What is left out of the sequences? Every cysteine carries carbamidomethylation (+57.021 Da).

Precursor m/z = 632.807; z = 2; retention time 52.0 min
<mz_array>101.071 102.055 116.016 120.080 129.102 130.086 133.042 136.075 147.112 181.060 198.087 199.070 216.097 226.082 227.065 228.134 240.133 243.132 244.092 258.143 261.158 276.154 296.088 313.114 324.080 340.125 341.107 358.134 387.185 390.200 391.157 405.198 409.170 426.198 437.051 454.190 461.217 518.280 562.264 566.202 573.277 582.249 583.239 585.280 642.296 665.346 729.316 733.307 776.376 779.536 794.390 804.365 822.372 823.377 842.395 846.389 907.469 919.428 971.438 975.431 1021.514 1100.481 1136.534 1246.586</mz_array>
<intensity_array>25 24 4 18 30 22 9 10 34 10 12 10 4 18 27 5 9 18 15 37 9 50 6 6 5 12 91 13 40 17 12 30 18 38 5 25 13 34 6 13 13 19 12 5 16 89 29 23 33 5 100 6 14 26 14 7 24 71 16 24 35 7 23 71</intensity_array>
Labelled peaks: 147.112 is y1 +K, 276.154 is y2 +E, 405.198 is y3 +E, 518.280 is y4 +L, 665.346 is y5 +F, 794.390 is y6 +E, 907.469 is y7 +L, 1021.514 is y8 +N, 1136.534 is y9 +D, 244.092 is b2 +QD, 358.134 is b3 +N, 129.102 is y1-H2O, 130.086 is y1-NH3, 258.143 is y2-H2O, 387.185 is y3-H2O, 776.376 is y6-H2O, 226.082 is b2-H2O, 227.065 is b2-NH3, 340.125 is b3-H2O, 341.107 is b3-NH3, 454.190 is b4-NH3, 582.249 is b5-H2O, 583.239 is b5-NH3, 729.316 is b6-H2O, 842.395 is b7-H2O, 971.438 is b8-H2O, 1100.481 is b9-H2O, 101.071 is a1, 216.097 is a2, 228.134 is NL internal, 243.132 is LE internal, 261.158 is FL internal, 390.200 is LEF internal, 102.055 is imm E, 120.080 is imm F
Candidates, best first: {"QDNLEFLEEK": "99%"}
PTMs: none | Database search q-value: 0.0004 | Observed mass: 1263.599 Da

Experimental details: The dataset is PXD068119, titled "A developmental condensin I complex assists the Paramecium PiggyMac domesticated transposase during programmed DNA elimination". Biological source: Paramecium tetraurelia. Peptides were generated by digestion with trypsin. The measurements were made on timsTOF Pro 2.